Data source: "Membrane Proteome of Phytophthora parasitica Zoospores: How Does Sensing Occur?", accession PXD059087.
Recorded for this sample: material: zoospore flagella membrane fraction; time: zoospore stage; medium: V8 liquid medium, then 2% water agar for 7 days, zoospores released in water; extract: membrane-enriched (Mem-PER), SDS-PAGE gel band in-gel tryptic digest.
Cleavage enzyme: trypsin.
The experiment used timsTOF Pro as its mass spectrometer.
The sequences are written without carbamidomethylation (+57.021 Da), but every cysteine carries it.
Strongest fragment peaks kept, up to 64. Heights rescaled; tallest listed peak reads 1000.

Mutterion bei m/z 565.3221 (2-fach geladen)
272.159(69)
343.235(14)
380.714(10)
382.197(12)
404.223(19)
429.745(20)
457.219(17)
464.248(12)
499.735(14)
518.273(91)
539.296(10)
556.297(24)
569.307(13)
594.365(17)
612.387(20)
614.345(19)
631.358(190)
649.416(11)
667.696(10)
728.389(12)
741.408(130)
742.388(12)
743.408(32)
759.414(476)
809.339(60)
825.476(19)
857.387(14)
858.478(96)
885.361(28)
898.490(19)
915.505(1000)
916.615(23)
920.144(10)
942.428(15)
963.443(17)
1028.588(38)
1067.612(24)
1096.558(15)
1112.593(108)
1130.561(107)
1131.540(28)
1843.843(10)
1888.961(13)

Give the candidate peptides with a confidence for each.
TIGVQLNTGAR [confident, 99%]

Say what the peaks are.
y4 404.223; y5 518.273; y6 631.358; y7 759.414; y8 858.478; y8^2+ 429.745; y9 915.505; y10 1028.588; b3 272.159; y7-H2O 741.408; y7-NH3 742.388; y9-NH3 898.490; b6-H2O 594.365